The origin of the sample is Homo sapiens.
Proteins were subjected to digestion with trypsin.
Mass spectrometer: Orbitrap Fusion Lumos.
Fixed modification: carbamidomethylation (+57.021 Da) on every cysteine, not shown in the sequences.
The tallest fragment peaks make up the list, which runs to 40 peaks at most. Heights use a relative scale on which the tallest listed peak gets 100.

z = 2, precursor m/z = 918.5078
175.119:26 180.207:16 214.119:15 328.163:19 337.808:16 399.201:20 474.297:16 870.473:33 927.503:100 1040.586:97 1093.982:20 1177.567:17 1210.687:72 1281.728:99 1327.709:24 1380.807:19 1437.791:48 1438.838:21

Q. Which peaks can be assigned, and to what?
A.
175.119: y1 +R
870.473: y7
927.503: y8 +G
1040.586: y9 +I
1210.687: y11 +GI
1281.728: y12 +A
1380.807: y13 +V
214.119: b2 +VN
328.163: b3 +N
399.201: b4 +A

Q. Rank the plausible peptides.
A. VNNAGVAGIIGPTPWLTR [almost certain, 99%]

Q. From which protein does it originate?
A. Retinol dehydrogenase 5 (RDH5, Q92781), residues 109 to 126.